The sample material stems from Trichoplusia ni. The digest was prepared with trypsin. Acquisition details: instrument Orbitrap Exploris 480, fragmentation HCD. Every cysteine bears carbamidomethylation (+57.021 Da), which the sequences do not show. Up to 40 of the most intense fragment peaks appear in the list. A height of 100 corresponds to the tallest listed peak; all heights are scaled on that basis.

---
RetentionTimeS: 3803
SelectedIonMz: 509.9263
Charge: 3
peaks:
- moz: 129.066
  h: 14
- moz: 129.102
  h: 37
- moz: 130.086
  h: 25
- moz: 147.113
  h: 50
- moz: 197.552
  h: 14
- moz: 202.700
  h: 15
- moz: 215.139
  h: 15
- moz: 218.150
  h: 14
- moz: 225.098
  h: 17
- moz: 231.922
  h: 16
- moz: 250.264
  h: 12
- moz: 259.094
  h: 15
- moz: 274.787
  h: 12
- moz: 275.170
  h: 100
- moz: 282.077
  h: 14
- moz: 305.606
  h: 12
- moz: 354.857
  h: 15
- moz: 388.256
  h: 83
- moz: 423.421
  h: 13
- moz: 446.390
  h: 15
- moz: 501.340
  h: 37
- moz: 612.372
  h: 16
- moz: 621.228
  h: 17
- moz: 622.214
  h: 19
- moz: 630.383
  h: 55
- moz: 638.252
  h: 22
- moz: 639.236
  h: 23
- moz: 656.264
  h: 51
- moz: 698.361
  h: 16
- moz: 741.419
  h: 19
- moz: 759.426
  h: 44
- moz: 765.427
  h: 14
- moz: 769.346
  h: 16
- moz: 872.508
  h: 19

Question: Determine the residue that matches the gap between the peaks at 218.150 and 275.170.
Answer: With a residue mass of 57.021, glycine (G) matches the gap of 57.020.

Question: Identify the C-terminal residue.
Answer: Lysine (K).

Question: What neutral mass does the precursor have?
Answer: Multiplying (m/z − 1.00728) by 3 gives a neutral mass of 1526.757 Da.

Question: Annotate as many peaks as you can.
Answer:
147.113: y1 +K
218.150: y2 +A
275.170: y3 +G
388.256: y4 +I
501.340: y5 +I
630.383: y6 +E
759.426: y7 +E
872.508: y8 +I
656.264: b6
769.346: b7 +I
129.102: y1-H2O
130.086: y1-NH3
612.372: y6-H2O
741.419: y7-H2O
698.361: y13-H2O 2+
638.252: b6-H2O
639.236: b6-NH3
129.066: internal GA
225.098: internal SH
259.094: internal EE

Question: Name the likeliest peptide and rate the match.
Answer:
1. NTSHSEIEEIIGAK 99%

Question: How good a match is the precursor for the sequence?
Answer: A theoretical m/z of 509.9265 puts the error at -0.4 ppm.

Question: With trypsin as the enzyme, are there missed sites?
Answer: None.

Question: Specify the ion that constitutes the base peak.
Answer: m/z 275.170 is y3: the last 3 residues (GAK), charge 1+.

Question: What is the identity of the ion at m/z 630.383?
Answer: Peak m/z 630.383 -> y6: the last 6 residues (EIIGAK), charge 1+.